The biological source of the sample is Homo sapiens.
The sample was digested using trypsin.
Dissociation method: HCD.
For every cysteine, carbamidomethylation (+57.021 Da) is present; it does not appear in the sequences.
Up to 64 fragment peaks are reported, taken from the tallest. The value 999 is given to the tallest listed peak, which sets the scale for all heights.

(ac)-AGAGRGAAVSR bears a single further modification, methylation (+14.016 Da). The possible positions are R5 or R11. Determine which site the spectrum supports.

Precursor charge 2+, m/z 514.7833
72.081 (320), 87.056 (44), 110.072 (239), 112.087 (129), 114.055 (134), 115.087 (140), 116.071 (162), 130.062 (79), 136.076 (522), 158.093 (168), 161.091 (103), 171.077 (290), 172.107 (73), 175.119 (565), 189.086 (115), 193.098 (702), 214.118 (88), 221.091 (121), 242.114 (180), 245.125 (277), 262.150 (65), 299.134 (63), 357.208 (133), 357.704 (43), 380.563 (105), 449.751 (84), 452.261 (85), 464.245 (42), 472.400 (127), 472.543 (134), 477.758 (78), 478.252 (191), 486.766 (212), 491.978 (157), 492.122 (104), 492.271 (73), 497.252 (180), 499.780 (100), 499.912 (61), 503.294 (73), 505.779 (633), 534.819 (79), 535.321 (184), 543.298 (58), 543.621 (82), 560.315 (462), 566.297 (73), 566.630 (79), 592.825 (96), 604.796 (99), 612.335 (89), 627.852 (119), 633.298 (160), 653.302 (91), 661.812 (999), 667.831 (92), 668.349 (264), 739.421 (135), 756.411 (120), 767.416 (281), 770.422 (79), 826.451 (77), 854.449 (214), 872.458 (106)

Site assignment: R5 ((ac)-AGAGR(me)GAAVSR). R5 fits y1 at 175.119, y6 at 560.315 and b9 at 767.416; the alternative, R11, fails to.

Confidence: 0.99
What each peak is: 72.08 -> immonium V | 112.09 -> immonium R-17 | 114.06 -> b1 | 158.09 -> y1-17 | 171.08 -> b2 | 175.12 -> y1 | 214.12 -> a3 | 242.11 -> b3 | 245.13 -> y2-17 | 262.15 -> y2 | 299.13 -> b4 | 357.21 -> y7-17^2+ | 449.75 -> y10-17^2+ | 503.29 -> y5 | 505.78 -> precursor-18^2+ | 560.32 -> y6 | 668.35 -> b8 | 739.42 -> a9 | 767.42 -> b9 | 770.42 -> y8-17 | 826.45 -> a10 | 854.45 -> b10